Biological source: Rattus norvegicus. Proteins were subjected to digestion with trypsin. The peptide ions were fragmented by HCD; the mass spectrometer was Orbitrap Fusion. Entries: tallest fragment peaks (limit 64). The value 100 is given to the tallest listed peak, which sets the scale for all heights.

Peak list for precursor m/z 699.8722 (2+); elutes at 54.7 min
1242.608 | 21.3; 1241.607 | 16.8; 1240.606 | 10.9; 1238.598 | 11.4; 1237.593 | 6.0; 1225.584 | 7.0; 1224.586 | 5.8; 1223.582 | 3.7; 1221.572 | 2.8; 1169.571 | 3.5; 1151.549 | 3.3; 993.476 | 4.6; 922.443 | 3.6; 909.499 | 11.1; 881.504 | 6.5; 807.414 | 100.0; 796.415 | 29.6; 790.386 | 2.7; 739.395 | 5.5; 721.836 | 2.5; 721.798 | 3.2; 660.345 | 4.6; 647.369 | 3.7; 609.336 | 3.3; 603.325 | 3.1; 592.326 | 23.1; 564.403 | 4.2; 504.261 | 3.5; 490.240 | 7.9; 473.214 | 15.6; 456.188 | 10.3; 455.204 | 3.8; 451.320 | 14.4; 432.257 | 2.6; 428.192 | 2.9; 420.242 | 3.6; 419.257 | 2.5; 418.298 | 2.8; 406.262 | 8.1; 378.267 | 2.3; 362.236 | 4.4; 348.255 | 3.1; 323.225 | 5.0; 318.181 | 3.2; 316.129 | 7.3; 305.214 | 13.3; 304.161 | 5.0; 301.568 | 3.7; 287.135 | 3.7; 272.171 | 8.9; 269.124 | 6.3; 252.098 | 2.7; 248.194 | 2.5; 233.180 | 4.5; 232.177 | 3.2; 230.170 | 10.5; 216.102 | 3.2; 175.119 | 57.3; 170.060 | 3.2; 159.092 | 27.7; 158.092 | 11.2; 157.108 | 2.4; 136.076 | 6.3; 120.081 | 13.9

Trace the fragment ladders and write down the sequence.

The precursor at m/z 699.8722, charge 2+, has a neutral mass of 1397.730 Da.

The y-ion series, read from the C-terminus, with a start of 19.018 (water plus a proton):
y1 175.119: +156.101 = R
y2 304.161: +129.042 = E
y3 490.240: +186.079 = W
y4 603.325: +113.085 = L/I
y5 660.345: +57.020 = G
y6 807.414: +147.069 = F
y7 922.443: +115.029 = D
y8 993.476: +71.033 = A
Final y -> MH+: 405.26 = T with the terminal +304.21

b series read N-terminus first; origin at a proton (1.007):
b1 406.262: +405.255 = T with the terminal +304.21
b ion 592.326: +186.064 = a gap, perhaps W, or A + D, or E + G
b ion 739.395: +147.069 = F
b ion 796.415: +57.020 = G
b ion 909.499: +113.084 = L/I
From: last b ion; to: whole peptide (MH+ - H2O); difference: 471.23 = an unread stretch

So the match is [TMTpro]-TADFGIWER, and its mass works out to 1397.726 Da. These steps cannot tell L from I.

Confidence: 0.99
Peak labels:
120.081  immonium F
157.108  y1-H2O
158.092  y1-NH3
159.092  immonium W
175.119  y1
287.135  y2-NH3
304.161  y2
305.214  cleaved tag
316.129  int WE
318.181  int FGI
378.267  a1
406.262  b1
473.214  y3-NH3
490.240  y3
504.261  int FGIW
592.326  b3
603.325  y4
660.345  y5
739.395  b4
790.386  y6-NH3
796.415  b5
807.414  y6
881.504  a6
909.499  b6
922.443  y7
993.476  y8